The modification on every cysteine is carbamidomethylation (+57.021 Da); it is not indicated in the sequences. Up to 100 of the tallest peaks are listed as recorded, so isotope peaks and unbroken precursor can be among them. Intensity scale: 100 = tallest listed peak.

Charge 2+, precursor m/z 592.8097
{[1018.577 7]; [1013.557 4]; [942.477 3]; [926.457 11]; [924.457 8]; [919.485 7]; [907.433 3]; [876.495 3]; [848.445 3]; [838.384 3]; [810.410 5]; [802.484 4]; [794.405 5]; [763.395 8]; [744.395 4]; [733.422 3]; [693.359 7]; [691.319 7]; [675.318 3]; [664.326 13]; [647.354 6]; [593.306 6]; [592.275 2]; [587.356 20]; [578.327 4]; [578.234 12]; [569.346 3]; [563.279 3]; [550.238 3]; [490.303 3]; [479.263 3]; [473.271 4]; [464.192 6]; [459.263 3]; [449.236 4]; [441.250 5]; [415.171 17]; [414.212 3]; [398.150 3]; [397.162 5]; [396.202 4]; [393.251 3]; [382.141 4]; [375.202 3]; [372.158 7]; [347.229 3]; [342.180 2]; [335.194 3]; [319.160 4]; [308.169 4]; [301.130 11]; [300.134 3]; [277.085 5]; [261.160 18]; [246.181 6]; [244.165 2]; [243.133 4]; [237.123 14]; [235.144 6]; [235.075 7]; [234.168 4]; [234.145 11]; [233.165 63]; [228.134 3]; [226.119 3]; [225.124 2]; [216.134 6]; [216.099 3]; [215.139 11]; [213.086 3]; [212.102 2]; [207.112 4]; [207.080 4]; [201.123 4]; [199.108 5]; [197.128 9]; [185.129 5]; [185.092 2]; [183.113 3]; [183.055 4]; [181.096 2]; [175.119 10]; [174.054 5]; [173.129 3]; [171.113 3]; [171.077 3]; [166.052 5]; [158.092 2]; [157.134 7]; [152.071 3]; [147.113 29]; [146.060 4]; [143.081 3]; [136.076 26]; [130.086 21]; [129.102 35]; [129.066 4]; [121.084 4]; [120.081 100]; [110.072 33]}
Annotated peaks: Imm-F (120.081) | a2+ (233.165) | y1-H2O+ (129.102) | Imm-H (110.072) | y1+ (147.113) | Imm-Y (136.076) | y1-NH3+ (130.086) | b2+ (261.160) | internal-NYH (415.171) | internal-NYHY (578.234) | y2+ (234.145) | internal-YH (301.130) | y7+ (924.457) | y2-H2O+ (216.134) | y5+ (647.354) | internal-YHY (464.192) | y6+ (810.410) | a2+ isotope (234.168) | Imm-F isotope (121.084) | internal-IS (201.123) | b3+ (375.202) | y3+ (347.229) | internal-IN (228.134) | b5+ (675.318) | internal-HYI (414.212) | internal-IS-H2O (183.113) | y7-NH3+ (907.433) | b6+ (838.384) | internal-IS-CO (173.129)
Top hit: FINYHYISK - confident, 99%
Modifications: none; Molecular formula: C58H81N13O14; Monoisotopic mass: 1183.6026 Da; Cleavages seen: 7 of 8; Protein match: Mitochondrial pyruvate carrier (LOC118269683, A0A9R0D5T4); Location: 96-104; Organism: Spodoptera frugiperda; Stretches of unproven order: F1-I2

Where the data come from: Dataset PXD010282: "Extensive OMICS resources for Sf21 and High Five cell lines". Species in the dataset: Spodoptera frugiperda and Trichoplusia ni. Experimental condition: strain: Sf21; material: cells; extract: tryptic peptides, high pH reversed-phase prefractionated; method: MaxQuant Andromeda peak list, HCD FTMS. Enzyme: trypsin. Charge deconvolution was applied to those fragments whose charge was readable.